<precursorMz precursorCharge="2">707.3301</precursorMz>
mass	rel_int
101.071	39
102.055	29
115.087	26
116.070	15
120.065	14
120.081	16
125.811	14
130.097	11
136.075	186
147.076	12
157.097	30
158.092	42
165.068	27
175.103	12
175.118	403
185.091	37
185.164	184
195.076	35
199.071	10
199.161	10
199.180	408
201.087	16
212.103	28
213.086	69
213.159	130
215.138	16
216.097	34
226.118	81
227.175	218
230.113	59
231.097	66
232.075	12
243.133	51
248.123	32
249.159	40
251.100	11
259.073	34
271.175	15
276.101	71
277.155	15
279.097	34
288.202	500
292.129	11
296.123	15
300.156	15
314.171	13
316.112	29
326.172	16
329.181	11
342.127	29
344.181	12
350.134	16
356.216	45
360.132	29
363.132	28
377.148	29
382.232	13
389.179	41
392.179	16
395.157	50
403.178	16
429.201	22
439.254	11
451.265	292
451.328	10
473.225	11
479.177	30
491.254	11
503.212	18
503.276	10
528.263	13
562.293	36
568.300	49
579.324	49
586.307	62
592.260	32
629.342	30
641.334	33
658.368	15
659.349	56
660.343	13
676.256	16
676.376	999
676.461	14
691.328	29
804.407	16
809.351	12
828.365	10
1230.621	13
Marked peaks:
ion	m/z
y(1)	120.07
y(2)	248.12
y(3)	395.16
b(2)	213.16
b(4)	491.25
b(5)	562.29
b(6)	691.33
b(7)	804.41
y(1)-18	102.06
y(2)-18	230.11
y(2)-17	231.10
y(3)-18	377.15
a(2)	185.16
Imm-Q	101.07
Imm-Y	136.08
Putative IDs:
1. VLYDAELSQM[Oxidation]QT (confidence 95%)
Mass error: -2.6 ppm | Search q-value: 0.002 | Organism: Homo sapiens | Observed mass: 1412.646 Da | Specificity: one end was not made by the enzyme | Residues the ladder does not order: V1-L2, Y3-D4, S8-Q9

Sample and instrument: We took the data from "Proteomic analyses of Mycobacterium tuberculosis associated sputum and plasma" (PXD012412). Species listed for the study: Mycobacterium tuberculosis and Homo sapiens. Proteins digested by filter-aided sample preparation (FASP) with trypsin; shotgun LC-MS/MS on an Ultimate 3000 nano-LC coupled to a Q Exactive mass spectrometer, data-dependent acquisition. Sample conditions: extract: FASP tryptic digest. Proteins were cut into peptides with trypsin. Precursors were fragmented using HCD; instrument: Q Exactive.